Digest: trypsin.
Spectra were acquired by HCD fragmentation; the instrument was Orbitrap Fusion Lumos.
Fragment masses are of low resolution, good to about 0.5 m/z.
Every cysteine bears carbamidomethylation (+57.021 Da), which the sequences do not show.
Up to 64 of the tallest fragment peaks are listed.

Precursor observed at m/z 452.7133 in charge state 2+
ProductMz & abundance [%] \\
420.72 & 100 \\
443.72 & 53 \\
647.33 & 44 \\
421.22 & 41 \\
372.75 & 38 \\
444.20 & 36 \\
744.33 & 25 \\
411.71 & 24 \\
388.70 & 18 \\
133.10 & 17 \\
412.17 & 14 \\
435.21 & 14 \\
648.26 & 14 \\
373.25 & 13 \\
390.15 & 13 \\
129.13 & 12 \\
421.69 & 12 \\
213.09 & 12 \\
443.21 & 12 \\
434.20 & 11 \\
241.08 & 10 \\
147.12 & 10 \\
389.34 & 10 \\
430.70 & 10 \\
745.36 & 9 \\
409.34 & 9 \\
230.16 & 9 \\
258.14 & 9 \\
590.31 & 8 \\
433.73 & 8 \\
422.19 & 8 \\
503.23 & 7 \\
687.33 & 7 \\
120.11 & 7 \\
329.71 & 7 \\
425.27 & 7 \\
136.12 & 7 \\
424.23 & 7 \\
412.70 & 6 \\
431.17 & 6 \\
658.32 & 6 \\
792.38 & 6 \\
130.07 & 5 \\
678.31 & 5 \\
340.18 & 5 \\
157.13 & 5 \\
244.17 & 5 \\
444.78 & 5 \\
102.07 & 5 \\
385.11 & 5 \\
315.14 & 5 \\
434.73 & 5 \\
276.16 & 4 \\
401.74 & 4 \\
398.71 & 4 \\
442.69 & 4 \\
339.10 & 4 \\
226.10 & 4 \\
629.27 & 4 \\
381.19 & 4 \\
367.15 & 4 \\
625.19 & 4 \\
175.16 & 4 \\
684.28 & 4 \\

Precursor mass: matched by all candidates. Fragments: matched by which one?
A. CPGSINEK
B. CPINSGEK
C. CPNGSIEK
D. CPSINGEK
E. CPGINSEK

A

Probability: 0.99
Fragment matches:
* 129.13 = y1-H2O
* 133.10 = a1
* 147.12 = y1
* 230.16 = a2
* 258.14 = b2
* 276.16 = y2
* 315.14 = b3
* 372.75 = y7(2+)
* 390.15 = y3
* 443.72 = prec-H2O(2+)
* 503.23 = y4
* 590.31 = y5
* 647.33 = y6
* 648.26 = y6 M+1
* 744.33 = y7
* 745.36 = y7 M+1